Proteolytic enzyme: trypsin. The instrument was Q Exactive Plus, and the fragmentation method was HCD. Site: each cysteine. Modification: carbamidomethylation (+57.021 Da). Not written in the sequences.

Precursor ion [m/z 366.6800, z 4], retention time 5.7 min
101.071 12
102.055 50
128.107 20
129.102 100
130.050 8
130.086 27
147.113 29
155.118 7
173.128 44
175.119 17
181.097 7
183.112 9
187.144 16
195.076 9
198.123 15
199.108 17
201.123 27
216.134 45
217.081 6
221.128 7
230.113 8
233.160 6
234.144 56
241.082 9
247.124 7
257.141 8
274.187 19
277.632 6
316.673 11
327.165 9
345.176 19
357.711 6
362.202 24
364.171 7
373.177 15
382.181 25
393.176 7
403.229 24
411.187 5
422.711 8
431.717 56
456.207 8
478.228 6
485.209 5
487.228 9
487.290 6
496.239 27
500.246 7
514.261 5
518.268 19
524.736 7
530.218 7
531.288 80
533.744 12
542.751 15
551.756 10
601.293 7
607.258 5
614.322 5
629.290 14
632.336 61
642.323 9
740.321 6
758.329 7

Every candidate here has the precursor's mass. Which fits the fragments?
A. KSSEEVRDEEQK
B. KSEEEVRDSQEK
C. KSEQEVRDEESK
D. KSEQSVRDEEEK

C, KSEQEVRDEESK. Matched fragment ions of the b and y series: 2 for A, 4 for B, 8 for C and 4 for D.

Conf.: confident, 99%
Peak identities:
101.071,immonium Q
102.055,immonium E
129.102,y1-H2O
130.086,y1-NH3
147.113,y1
198.123,b2-H2O
199.108,b2-NH3
216.134,b2
234.144,y2
327.165,b3-H2O
345.176,b3
373.177,y6-H2O++
382.181,y6++
422.711,y7-H2O++
431.717,y7++
456.207,b4-NH3
478.228,b8-NH3++
487.228,y8-H2O++
496.239,y8++
500.246,int. EVRD
530.218,int. RDEE
542.751,b9-NH3++
551.756,y9-NH3++
607.258,y5